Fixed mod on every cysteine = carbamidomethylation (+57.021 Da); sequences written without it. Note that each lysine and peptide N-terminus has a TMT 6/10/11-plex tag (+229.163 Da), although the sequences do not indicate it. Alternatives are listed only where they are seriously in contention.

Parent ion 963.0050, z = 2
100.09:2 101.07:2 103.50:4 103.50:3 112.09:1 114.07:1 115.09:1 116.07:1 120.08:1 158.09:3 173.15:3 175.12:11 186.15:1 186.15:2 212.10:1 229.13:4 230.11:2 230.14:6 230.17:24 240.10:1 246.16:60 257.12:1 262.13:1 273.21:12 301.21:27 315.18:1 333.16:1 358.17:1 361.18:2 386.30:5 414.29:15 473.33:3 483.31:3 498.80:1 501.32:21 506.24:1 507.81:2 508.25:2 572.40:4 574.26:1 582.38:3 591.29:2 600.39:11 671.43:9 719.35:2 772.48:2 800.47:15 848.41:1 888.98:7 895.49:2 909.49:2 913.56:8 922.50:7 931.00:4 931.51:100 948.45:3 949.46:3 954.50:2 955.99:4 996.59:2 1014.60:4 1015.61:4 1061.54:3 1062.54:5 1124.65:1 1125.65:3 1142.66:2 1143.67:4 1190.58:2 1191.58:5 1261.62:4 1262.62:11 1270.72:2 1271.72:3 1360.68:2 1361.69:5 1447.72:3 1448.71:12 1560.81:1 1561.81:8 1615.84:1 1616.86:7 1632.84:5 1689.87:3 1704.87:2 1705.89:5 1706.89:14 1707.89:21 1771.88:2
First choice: ALSVAELTQQM[+15.9949]FDAR
Chance of being right: 0.99
Chemical formula: C80[13C]4H138N21[15N]O27S; Theoretical neutral mass: 1923.9927 Da; Precursor neutral mass: 1923.995 Da; Residues the ladder does not order: none
Identified fragments:
m/z 175.12: y(1)
m/z 246.16: y(2)
m/z 361.18: y(3)
m/z 508.25: y(4)
m/z 301.21: b(1)
m/z 414.29: b(2)
m/z 501.32: b(3)
m/z 600.39: b(4)
m/z 671.43: b(5)
m/z 800.47: b(6)
m/z 913.56: b(7)
m/z 1014.60: b(8)
m/z 1142.66: b(9)
m/z 1270.72: b(10)
m/z 158.09: y(1)-NH3
m/z 229.13: y(2)-NH3
m/z 591.29: y(5)-CH4SO
m/z 719.35: y(6)-CH4SO
m/z 948.45: y(8)-CH4SO
m/z 1061.54: y(9)-CH4SO
m/z 1190.58: y(10)-CH4SO
m/z 1261.62: y(11)-CH4SO
m/z 1360.68: y(12)-CH4SO
m/z 1447.72: y(13)-CH4SO
m/z 1560.81: y(14)-CH4SO
m/z 483.31: b(3)-H2O
m/z 582.38: b(4)-H2O
m/z 996.59: b(8)-H2O
m/z 1124.65: b(9)-H2O
m/z 273.21: a(1)
m/z 386.30: a(2)
m/z 473.33: a(3)
m/z 572.40: a(4)
m/z 772.48: a(6)
m/z 931.00: precursor-CH4SO²⁺
m/z 954.50: precursor-NH3²⁺
m/z 212.10: int(TQ-H2O)
m/z 230.11: int(TQ)
m/z 257.12: int(QQ)
m/z 358.17: int(TQQ)
m/z 101.07: immonium Q
m/z 112.09: immonium R-NH3
m/z 120.08: immonium F
m/z 230.17: tag ion
m/z 949.46: y(8)-CH4SO 13C
m/z 1015.61: b(8) 13C

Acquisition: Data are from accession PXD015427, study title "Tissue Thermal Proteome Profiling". The sample material stems from Rattus norvegicus. Digestion enzyme: trypsin. The mass spectrometer used was Q Exactive, with HCD as the fragmentation method.